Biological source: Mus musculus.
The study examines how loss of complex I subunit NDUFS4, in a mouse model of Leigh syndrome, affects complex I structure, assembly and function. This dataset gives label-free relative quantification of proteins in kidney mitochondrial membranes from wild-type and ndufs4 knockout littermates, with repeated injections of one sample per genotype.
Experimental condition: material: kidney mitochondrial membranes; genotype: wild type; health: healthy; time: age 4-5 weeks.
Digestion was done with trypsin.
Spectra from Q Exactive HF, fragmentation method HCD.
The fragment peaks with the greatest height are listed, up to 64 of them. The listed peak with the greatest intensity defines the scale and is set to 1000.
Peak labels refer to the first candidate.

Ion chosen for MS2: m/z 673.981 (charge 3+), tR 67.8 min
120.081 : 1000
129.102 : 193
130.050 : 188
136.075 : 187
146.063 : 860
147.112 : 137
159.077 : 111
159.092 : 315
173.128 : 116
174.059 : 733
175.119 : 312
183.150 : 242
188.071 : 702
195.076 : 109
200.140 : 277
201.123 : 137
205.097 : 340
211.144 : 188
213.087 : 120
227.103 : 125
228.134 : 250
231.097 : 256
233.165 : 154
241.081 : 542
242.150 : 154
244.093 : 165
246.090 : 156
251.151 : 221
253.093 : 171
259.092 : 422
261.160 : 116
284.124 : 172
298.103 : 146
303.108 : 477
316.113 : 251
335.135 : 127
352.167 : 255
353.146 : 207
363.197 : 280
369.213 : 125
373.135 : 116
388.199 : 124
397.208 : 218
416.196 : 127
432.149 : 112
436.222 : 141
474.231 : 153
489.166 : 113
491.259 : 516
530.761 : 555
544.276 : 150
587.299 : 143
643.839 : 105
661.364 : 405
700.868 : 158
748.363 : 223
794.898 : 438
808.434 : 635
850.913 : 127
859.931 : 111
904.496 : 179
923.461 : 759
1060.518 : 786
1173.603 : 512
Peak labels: {"175.119": "y1", "363.197": "y3", "491.259": "y4", "661.364": "y6", "808.434": "y7", "923.461": "y8", "1060.518": "y9", "530.761": "y9 2+", "1173.603": "y10", "587.299": "y10 2+", "643.839": "y11 2+", "700.868": "y12 2+", "794.898": "y14 2+", "174.059": "b1", "432.149": "b3", "489.166": "b4", "474.231": "y4-NH3", "850.913": "y15-NH3 2+", "146.063": "a1", "200.140": "internal-NI-CO", "205.097": "internal-FG", "228.134": "internal-NI", "231.097": "internal-EE-CO", "241.081": "internal-EE-H2O", "242.150": "internal-IQ", "246.090": "internal-MN", "251.151": "internal-LH", "253.093": "internal-HD", "259.092": "internal-EE", "298.103": "internal-EEG-H2O", "316.113": "internal-EEG", "416.196": "internal-GMNI", "120.081": "imm F"}
Candidates, best first:
1. (ac)-MEEGMNILHDFGIQSTR - high
Molecular formula: C85H134N24O29S2 | Calculated monoisotopic mass: 2018.9190 Da | Intensity explained: 67% | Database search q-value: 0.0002 | Protein's organism: Mus musculus | Order taken from the database: G12-I13, S15-T16